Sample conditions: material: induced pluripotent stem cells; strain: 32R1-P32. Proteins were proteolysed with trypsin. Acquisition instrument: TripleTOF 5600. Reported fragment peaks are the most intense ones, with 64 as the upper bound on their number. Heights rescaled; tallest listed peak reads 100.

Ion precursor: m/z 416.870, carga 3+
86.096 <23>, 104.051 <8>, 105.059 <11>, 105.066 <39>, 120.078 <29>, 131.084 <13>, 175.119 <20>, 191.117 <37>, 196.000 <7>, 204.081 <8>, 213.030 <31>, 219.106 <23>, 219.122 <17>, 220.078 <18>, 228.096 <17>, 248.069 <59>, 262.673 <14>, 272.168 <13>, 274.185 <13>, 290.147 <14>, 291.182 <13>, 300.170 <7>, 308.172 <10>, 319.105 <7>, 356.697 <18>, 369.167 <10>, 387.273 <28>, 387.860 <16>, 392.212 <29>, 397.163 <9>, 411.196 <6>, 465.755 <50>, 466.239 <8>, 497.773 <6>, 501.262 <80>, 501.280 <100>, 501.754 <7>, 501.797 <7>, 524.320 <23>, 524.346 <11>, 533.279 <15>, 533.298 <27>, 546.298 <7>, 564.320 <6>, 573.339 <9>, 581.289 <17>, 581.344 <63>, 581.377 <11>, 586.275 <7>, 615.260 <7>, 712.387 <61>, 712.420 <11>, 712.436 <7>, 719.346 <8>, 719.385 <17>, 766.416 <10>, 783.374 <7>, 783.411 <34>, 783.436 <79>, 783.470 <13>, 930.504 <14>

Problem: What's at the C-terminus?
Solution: Arginine, symbol R.

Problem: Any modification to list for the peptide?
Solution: Yes, the following: carbamidomethylation on C2.

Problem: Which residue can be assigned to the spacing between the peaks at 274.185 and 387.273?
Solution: The separation is 113.088, consistent with leucine or isoleucine (L/I) at residue mass 113.084.

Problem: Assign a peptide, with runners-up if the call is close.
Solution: SC(cam)AFAMGHLVR, probability 99%

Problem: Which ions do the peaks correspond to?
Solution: y1 (175.12), y2 (274.19), y3 (387.27), y4 (524.32), y4^2 (262.67), y5 (581.34), y5^2 (291.18), y6 (712.39), y6^2 (356.70), y7 (783.44), y7^2 (392.21), y8 (930.50), y8^2 (465.76), y9^2 (501.28), y10^2 (581.29), y10^3 (387.86), b2 (248.07), b3 (319.11), y5-NH3 (564.32), y7-NH3 (766.42), a2 (220.08), precursor-NH3^3 (411.20), internal-GHL (308.17), internal-AMGH (397.16), L/I immonium (86.10), M immonium (104.05), F immonium (120.08)